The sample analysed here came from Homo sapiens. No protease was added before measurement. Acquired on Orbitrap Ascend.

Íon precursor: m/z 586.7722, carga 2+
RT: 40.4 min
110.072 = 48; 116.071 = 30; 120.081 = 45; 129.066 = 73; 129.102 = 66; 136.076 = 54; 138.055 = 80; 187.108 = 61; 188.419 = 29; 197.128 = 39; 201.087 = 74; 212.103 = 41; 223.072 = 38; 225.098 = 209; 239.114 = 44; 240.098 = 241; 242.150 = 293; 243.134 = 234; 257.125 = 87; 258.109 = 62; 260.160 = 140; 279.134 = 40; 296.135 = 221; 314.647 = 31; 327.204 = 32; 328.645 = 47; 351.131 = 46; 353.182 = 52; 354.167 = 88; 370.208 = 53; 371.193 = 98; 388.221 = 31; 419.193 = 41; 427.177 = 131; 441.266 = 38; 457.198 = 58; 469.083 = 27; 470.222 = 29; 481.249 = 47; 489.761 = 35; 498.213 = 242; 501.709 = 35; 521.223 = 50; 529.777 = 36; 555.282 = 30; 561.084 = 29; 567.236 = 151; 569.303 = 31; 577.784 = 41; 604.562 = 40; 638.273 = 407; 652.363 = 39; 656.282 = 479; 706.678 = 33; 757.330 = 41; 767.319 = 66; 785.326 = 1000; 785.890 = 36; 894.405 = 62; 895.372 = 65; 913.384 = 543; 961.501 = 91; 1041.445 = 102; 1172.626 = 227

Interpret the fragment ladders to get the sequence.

Precursor m/z 586.7722 at 2+ works out to 1171.530 Da neutral mass.

b ions in order from the N-terminus, measured from a proton (1.007):
b2 225.098: +224.091 = a gap, perhaps H + S
b3 296.135: +71.037 = A
b4 427.177: +131.042 = M
b5 498.213: +71.036 = A
b7 656.282: +158.069 = a gap, perhaps A + S, or G + T
b8 785.326: +129.044 = E
b9 913.384: +128.058 = Q
b10 1041.445: +128.061 = Q
Beyond the last b ion, up to the whole peptide (MH+, less water): 113.08 = L/I

That gives <gap 224.091>AMA<gap 158.069>EQQL; these steps do not settle the rest. Leu and Ile weigh the same, so both are written L.

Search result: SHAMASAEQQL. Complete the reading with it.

Gap 224.091 -> SH (224.091)
Gap 158.069 -> SA (158.069)
Peptide mass: 1171.529 Da (calculated).

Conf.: almost certain
Labelled peaks:
* 110.072 = imm. H
* 201.087 = internal AE
* 225.098 = b2
* 240.098 = internal EQ-H2O
* 242.150 = y2-H2O
* 243.134 = y2-NH3
* 257.125 = internal QQ
* 258.109 = internal EQ
* 260.160 = y2
* 296.135 = b3
* 328.645 = b7²⁺
* 370.208 = y3-H2O
* 371.193 = y3-NH3
* 388.221 = y3
* 427.177 = b4
* 457.198 = b9²⁺
* 470.222 = a5
* 498.213 = b5
* 521.223 = b10²⁺
* 567.236 = b6-H2O
* 638.273 = b7-H2O
* 656.282 = b7
* 757.330 = a8
* 767.319 = b8-H2O
* 785.326 = b8
* 895.372 = b9-H2O
* 913.384 = b9
* 1041.445 = b10